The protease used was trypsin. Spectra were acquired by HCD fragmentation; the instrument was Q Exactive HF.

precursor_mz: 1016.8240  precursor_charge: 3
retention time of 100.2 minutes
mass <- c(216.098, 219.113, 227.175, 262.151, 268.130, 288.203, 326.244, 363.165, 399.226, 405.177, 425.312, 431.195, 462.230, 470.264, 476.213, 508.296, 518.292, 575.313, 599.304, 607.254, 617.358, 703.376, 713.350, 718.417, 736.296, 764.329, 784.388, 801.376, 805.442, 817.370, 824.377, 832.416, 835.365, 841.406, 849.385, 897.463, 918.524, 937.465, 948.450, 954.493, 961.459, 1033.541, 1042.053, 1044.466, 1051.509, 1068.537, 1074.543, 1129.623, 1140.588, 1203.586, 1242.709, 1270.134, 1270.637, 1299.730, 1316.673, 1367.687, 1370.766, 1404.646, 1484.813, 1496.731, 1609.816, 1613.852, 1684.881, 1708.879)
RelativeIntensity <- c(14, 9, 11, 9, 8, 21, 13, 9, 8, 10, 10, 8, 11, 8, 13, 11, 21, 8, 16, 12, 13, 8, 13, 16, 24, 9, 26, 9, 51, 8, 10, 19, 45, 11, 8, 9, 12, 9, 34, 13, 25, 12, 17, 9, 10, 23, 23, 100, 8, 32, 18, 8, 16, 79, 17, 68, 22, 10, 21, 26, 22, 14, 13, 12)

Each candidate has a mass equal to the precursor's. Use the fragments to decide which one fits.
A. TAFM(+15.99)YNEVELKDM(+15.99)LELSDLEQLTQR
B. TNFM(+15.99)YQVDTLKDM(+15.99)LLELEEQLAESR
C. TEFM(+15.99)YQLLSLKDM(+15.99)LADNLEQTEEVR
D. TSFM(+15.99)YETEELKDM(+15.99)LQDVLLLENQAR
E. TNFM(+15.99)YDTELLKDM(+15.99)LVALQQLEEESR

Select B (TNFM(+15.99)YQVDTLKDM(+15.99)LLELEEQLAESR). Matches among the b and y ions: 0 for A, 12 for B, 0 for C, 0 for D and 4 for E.

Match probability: 99%
Ions assigned: 262.151 -> y2+, 462.230 -> y4+, 575.313 -> y5+, 703.376 -> y6+, 832.416 -> y7+, 961.459 -> y8+, 1074.543 -> y9+, 1203.586 -> y10+, 1316.673 -> y11+, 1270.134 -> y21++, 216.098 -> b2+, 363.165 -> b3+, 1270.637 -> y21++ isotope